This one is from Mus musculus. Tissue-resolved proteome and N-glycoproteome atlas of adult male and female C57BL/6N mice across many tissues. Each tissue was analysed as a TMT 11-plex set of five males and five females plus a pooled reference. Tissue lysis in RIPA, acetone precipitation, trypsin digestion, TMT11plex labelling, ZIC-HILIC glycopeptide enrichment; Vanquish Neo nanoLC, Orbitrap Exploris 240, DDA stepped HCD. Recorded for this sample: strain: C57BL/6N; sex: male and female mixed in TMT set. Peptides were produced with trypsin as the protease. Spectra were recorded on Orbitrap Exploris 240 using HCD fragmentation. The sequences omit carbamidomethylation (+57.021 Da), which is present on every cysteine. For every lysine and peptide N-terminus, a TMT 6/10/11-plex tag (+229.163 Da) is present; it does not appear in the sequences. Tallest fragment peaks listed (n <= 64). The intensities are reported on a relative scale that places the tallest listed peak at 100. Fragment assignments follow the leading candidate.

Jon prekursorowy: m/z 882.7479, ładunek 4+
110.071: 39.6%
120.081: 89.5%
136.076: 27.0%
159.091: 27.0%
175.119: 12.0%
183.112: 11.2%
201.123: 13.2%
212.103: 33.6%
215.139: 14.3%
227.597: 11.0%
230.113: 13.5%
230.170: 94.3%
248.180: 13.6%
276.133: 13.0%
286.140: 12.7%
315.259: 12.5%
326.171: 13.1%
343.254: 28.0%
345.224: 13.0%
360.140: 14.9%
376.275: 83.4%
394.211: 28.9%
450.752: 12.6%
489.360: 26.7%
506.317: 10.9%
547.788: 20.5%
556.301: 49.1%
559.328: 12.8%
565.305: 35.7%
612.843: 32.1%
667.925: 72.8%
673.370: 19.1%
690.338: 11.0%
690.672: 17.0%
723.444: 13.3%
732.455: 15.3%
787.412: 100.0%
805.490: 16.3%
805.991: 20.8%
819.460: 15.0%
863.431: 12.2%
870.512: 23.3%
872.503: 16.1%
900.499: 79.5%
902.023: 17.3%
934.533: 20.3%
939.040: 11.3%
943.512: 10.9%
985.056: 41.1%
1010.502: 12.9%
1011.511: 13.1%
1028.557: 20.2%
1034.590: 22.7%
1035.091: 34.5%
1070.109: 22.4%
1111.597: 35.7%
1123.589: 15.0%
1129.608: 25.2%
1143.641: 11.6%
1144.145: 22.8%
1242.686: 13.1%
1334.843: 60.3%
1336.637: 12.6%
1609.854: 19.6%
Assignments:
376.28,y1 +K
489.36,y2 +L
1334.84,y7
667.93,y7^2
805.49,y9^2 +FQ
934.53,y11^2 +EE
985.06,y12^2 +T
1034.59,y13^2 +V
1070.11,y14^2 +A
1143.64,y15^2 +F
343.25,b1 +L
559.33,b3 +SE
673.37,b4 +N
787.41,b5 +N
900.50,b6 +I
1028.56,b7 +Q
1129.61,b8 +T
1242.69,b9 +I
723.44,y8-17^2
1111.60,b8-18
315.26,a1
872.50,a6
183.11,int. VT-18
201.12,int. VT
212.10,int. QT-18
215.14,int. TI
230.11,int. QT
276.13,int. FQ
360.14,int. TEE
120.08,immonium F
136.08,immonium Y
230.17,intact tag
805.99,y9^2 iso1
1035.09,y13^2 iso1
1144.15,y15^2 iso1
Candidate: LSENNIQTIFAVTEEFQPVYKELK
Reliability: 0.99
Close rivals: none
Molecular formula: C154[13C]12H262N33[15N]3O47
Theoretical neutral mass: 3526.9532 Da
Intensity explained: 68%
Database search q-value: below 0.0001
Organism: Mus musculus
Precursor neutral mass: 3526.962 Da
Residues whose order the peaks leave open: S2-E3, F16-Q17, P18-E22